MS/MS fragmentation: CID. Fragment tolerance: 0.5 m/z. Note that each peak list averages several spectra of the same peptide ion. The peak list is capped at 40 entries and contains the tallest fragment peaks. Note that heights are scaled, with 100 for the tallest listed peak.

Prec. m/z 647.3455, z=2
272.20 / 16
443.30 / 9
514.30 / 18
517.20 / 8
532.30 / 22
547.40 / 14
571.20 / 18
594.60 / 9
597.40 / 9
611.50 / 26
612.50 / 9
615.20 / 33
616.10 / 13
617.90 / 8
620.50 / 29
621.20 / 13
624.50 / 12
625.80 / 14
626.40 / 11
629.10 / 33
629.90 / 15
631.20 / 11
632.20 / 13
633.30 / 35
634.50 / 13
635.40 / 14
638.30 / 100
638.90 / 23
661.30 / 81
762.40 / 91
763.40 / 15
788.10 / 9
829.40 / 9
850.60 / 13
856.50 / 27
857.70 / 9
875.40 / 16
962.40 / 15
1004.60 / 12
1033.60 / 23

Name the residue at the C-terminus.
Residue: arginine (R).

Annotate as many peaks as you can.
[(272.20, "y2 +PR"), (661.30, "y5 +PYE"), (762.40, "y6 +T"), (875.40, "y7 +L"), (962.40, "y8 +S"), (1033.60, "y9 +A"), (517.20, "y9^2"), (532.30, "b5"), (633.30, "b6 +T"), (514.30, "b5-18"), (638.30, "parent-18^2"), (763.40, "y6 isotope")]

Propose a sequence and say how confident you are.
LFASLTPYEPR
Confidence in the match: 0.99

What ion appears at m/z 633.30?
Peak at m/z 633.30, assigned b6: the first 6 residues (LFASLT), charge 1+.